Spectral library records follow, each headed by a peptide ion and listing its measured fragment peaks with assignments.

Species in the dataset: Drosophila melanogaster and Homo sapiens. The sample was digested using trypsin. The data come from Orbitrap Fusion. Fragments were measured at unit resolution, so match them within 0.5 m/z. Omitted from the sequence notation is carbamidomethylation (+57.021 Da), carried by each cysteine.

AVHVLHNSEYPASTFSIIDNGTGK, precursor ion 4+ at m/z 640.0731
120.2, 430 <imm(F)>
129.2, 191
130.1, 93
136.1, 241 <imm(Y)>
145.1, 836
147.1, 104 <y1>
173.1, 859
175.1, 102
187.2, 145
215.2, 95
217.1, 113
260.1, 137
272.2, 945
273.2, 149
316.2, 101
349.3, 178
357.2, 165
362.2, 94 <y4>
375.2, 302
420.2, 175
460.2, 172
470.2, 138
476.2, 160 <y5>
485.0, 171
488.2, 268
494.4, 161 <b9^2>
530.5, 101
569.2, 146
573.3, 96 <y6-H2O>
575.6, 206
576.3, 214
583.0, 142
587.3, 125
591.3, 275 <y6>
606.2, 170
616.3, 194
622.4, 105
624.4, 114 <b11^2>
631.5, 386
634.2, 146
659.6, 98
660.2, 149 <b12^2>
693.3, 738
694.3, 344
704.3, 417 <y7>
705.3, 165 <y7 13C>
729.3, 395
730.3, 140
736.0, 124
745.0, 127
770.5, 90
792.3, 883
793.3, 352
817.4, 129 <y8>
904.4, 221 <y9>
905.4, 368
906.4, 177
987.4, 106 <b9>
1020.4, 295
1021.4, 137
1107.4, 1000
1108.4, 512
1150.4, 242 <b10>
1151.4, 142 <b10 13C>
Certainty: very strong

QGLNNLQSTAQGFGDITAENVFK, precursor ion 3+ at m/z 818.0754
120.1, 1000 <imm(F)>
129.1, 171
130.1, 152
147.1, 195 <y1>
173.1, 162
200.1, 161
201.1, 200
234.2, 157
294.2, 371 <y2>
320.3, 249
335.2, 209
384.7, 221
387.2, 170
414.1, 145
445.2, 168
460.8, 396
469.8, 355
487.2, 177
505.1, 213
507.3, 193 <y4>
509.3, 147
510.2, 252 <b5-NH3>
527.2, 265 <b5>
535.2, 231
545.3, 714
546.1, 238
572.2, 198
590.1, 216
597.8, 181 <b12-H2O^2>
606.5, 289
607.1, 161
623.2, 476 <b6-NH3>
624.2, 165 <b6-NH3 13C>
636.2, 261 <y5>
640.2, 246 <b6>
653.3, 147
671.3, 157 <b13-H2O^2>
689.3, 247 <y6-H2O>
704.4, 173 <y13-H2O^2>
707.3, 378 <y6>
708.2, 162 <y6 13C>
734.2, 153
751.2, 238 <b7-NH3>
768.3, 246 <b7>
772.2, 161
773.3, 904
774.3, 278
790.3, 170 <y7-H2O or y15-H2O^2>
808.3, 872 <y7>
809.3, 268 <y7 13C>
837.4, 153 <b8-H2O>
902.3, 210
921.4, 378 <y8>
1017.3, 462
1018.4, 215
1030.5, 173 <b20^2>
1036.4, 242 <y9>
1087.4, 186
1088.4, 567
1089.4, 214
1093.4, 861 <y10>
1094.4, 308 <y10 13C>
1201.5, 147
1297.5, 143 <y12>
Certainty: very strong

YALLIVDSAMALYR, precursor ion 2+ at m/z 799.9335
120.0, 318
129.1, 377
130.1, 169
136.1, 287
157.0, 200 <y1-H2O>
159.1, 179
169.1, 213
175.1, 281 <y1>
185.1, 262
187.1, 246
199.1, 235
215.1, 328
235.0, 465 <b2>
243.1, 189
262.1, 182
276.1, 201
298.1, 290
303.1, 207
343.2, 180
348.1, 790 <b3>
356.1, 165
416.1, 215
433.2, 267 <a4 or y3-H2O>
461.2, 365 <b4>
529.1, 168
534.1, 177
583.3, 169
587.1, 176
591.1, 196
599.3, 207
637.2, 178
663.3, 191
682.3, 173
683.5, 165
687.1, 162
690.4, 223
715.0, 207
724.3, 188 <y6>
758.2, 205
773.3, 166
778.3, 202
779.2, 264
780.3, 239
787.6, 168
789.2, 269
811.3, 203 <y7>
812.3, 214
831.9, 170
849.5, 170
857.6, 185
878.2, 323
879.3, 233
884.2, 180
926.4, 650 <y8>
927.4, 177 <y8 13C>
932.3, 164
933.4, 196
946.6, 223 <b9>
1025.3, 1000 <y9>
1026.3, 359 <y9 13C>
1045.4, 180
1072.5, 223
1138.5, 538 <y10>
1139.4, 174 <y10 13C>
Certainty: very strong

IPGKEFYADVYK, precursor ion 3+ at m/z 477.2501
120.1, 524 <imm(F)>
129.1, 1000 <y1-H2O>
130.1, 444
136.1, 729 <imm(Y)>
147.1, 555 <y1>
155.1, 146
159.1, 125
169.1, 145
173.1, 132
175.1, 273
183.1, 190 <a2>
186.1, 343
187.2, 741
200.1, 206
201.1, 170
215.2, 174
235.2, 124
266.3, 168
276.1, 227
283.2, 290
286.3, 187
288.3, 149
307.1, 161
310.2, 465 <y2>
311.1, 126
342.2, 123
347.8, 582
383.2, 174
394.2, 202
409.3, 314 <y3>
410.2, 125
411.4, 147
412.2, 311
425.2, 203
439.8, 875 <y11^3>
454.8, 313
468.5, 160
524.2, 257 <y4>
559.2, 123
567.2, 277
572.3, 191
581.4, 157
582.3, 155
595.2, 444 <y5>
596.2, 178 <y5 13C>
610.4, 363 <y10^2>
624.2, 166
625.2, 125
658.9, 992 <y11^2>
659.7, 256
680.3, 168
725.3, 143
726.2, 207
727.2, 131
739.2, 284
742.2, 179
758.2, 228 <y6>
759.2, 137 <y6 13C>
840.3, 152
905.3, 292 <y7>
906.3, 260
1007.3, 123
1034.3, 320 <y8>
1035.4, 198 <y8 13C>
Certainty: very strong